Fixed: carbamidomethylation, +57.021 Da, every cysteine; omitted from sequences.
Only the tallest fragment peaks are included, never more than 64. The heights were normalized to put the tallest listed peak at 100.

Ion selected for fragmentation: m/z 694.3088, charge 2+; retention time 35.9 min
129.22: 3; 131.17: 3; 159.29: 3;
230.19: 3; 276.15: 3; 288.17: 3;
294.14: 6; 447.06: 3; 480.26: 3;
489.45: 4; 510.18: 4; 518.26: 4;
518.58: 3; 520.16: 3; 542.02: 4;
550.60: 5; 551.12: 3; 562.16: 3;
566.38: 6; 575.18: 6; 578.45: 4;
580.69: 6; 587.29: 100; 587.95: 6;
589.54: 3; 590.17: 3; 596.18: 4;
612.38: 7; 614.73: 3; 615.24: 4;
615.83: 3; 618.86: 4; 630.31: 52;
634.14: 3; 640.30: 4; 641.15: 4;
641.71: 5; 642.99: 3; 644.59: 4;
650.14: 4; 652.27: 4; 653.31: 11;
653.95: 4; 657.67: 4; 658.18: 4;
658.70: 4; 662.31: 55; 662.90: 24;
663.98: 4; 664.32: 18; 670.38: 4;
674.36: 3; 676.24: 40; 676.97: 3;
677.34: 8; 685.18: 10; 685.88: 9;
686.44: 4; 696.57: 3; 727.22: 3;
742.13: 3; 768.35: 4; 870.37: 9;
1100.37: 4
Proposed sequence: SAETEKEM(ox)ATM(ox)K - 0.90
Modified residues: oxidation on M8 and oxidation on M11
Elemental formula: C54H94N14O24S2
Precursor mass error: +1.7 ppm
Intensity explained: 8%
Precursor neutral mass: 1386.603 Da
Peak labels:
131.17: a2
276.15: y2-H2O
288.17: b3
294.14: y2
518.26: b5
596.18: y5-NH3
685.18: parent-H2O(2+)
870.37: y7
1100.37: y9

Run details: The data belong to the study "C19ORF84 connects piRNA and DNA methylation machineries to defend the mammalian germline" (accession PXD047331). The sample was obtained from Mus musculus. Protease used: trypsin. Data were collected with HCD fragmentation on Orbitrap Fusion Lumos. Low-resolution MS/MS; allow 0.5 m/z on fragment masses.